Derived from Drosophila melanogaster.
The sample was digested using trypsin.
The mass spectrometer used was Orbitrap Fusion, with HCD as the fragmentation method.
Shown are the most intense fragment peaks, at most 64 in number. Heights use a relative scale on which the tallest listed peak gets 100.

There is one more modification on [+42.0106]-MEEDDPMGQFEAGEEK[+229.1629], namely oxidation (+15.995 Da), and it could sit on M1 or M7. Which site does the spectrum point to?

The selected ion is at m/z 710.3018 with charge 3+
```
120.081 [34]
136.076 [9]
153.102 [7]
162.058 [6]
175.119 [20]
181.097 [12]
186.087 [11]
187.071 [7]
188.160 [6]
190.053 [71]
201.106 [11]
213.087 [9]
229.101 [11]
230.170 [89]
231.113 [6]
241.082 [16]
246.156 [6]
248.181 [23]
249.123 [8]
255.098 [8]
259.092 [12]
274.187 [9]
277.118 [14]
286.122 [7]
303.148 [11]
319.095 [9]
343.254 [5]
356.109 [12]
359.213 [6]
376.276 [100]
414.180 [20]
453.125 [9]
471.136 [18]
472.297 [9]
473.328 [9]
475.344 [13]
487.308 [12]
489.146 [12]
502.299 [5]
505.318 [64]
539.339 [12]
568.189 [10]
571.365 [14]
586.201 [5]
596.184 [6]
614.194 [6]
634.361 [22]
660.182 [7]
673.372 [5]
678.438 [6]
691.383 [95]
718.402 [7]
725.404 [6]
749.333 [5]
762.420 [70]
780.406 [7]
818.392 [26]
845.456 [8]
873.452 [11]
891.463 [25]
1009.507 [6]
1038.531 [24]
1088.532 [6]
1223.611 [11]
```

A fit to b1 at 190.053 and b2 at 319.095 is obtained with M1 and not with M7. The modification sits at M1, so the peptide is [+42.0106]-M[+15.9949]EEDDPMGQFEAGEEK[+229.1629].

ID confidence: high
Fragment matches: imm F 120.081 | a1 162.058 | int. GQ 186.087 | int. GE 187.071 | b1 190.053 | int. PM-CO 201.106 | int. DP 213.087 | int. PM 229.101 | intact tag 230.170 | int. EE-H2O 241.082 | int. FE-CO 249.123 | b2-CH4SO 255.098 | int. EE 259.092 | int. FE 277.118 | int. PMG 286.122 | b2 319.095 | y1 376.276 | int. PMGQ 414.180 | y2-H2O 487.308 | int. EEDD 489.146 | y2 505.318 | b5-CH4SO 614.194 | y3 634.361 | b5-H2O 660.182 | y4-H2O 673.372 | y4 691.383 | y5 762.420 | y6-H2O 873.452 | y6 891.463 | y7 1038.531 | y9 1223.611